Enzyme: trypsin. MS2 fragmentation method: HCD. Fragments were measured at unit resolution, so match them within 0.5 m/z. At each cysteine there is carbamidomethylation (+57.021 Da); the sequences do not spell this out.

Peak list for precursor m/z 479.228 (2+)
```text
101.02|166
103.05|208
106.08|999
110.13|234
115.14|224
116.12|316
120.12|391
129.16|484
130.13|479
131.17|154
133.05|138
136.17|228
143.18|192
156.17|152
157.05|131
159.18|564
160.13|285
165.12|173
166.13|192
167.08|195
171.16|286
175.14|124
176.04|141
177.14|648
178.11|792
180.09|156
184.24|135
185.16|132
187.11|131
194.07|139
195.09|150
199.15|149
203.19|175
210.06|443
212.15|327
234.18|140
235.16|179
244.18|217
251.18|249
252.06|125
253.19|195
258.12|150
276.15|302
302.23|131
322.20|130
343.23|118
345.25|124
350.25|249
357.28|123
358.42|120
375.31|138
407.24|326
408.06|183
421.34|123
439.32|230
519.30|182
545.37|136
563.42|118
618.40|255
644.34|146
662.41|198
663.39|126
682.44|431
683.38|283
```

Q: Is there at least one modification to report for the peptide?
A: Yes. What should be reported: oxidation on M1.

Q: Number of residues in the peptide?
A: Residue count: 8.

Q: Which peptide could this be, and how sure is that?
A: M[Oxidation]KYWGVAS (very strong, 98%)

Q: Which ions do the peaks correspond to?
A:
  106.08 y1
  120.12 a1
  136.17 Imm-Y
  159.18 Imm-W
  177.14 y2
  258.12 b2-H2O or y3-H2O
  276.15 y3 or b2
  421.34 b3-H2O
  439.32 b3
  519.30 y5
  682.44 y6